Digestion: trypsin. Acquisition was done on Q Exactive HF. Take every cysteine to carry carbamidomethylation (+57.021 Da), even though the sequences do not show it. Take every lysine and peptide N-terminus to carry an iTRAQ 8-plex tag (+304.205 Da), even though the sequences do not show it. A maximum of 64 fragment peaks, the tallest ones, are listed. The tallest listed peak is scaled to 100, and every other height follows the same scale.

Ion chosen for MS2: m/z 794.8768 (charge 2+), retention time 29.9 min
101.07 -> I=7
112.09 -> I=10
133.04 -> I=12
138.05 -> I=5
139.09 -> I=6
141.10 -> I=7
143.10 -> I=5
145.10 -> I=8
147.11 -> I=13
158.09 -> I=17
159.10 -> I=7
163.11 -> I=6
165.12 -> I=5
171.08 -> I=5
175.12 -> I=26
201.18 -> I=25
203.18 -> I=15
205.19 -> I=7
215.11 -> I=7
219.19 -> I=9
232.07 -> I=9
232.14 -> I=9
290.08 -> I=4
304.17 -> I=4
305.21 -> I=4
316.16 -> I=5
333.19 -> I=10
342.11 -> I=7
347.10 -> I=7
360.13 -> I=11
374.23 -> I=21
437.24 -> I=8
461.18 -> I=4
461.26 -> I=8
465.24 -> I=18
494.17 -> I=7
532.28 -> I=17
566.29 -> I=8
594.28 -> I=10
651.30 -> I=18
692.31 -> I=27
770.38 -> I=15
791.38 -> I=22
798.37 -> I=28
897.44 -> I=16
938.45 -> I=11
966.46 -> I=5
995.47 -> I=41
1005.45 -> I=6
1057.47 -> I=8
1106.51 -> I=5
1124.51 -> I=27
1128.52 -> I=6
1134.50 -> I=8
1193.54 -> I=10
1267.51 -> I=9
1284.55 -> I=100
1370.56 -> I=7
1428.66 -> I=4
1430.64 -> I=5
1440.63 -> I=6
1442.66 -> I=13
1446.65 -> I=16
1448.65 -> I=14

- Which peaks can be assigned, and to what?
  175.12 is y1 | 232.14 is y2 | 333.19 is y3 | 532.28 is y5 | 692.31 is y6 | 791.38 is y7 | 938.45 is y8 | 995.47 is y9 | 1124.51 is y10 | 465.24 is b1 | 594.28 is b2 | 651.30 is b3 | 798.37 is b4 | 897.44 is b5 | 1057.47 is b6 | 1128.52 is b7 | 158.09 is y1-17 | 215.11 is y2-17 | 316.16 is y3-17 | 1106.51 is y10-18 | 437.24 is a1 | 566.29 is a2 | 770.38 is a4 | 232.07 is internal-CA | 304.17 is internal-GFV | 360.13 is internal-CAQ | 461.18 is internal-CAQT | 101.07 is imm(Q) | 112.09 is imm(R-17) | 133.04 is imm(C(cam))

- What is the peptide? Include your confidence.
  CEGFVCAQTGR
How sure: 0.99

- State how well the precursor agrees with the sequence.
  The mass error is -3.1 ppm, as the calculated m/z is 794.8793.

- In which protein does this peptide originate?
  Complement component C8 beta chain (A0A8C2P074), residues 169 to 179; number of other genes with the same peptide: 6.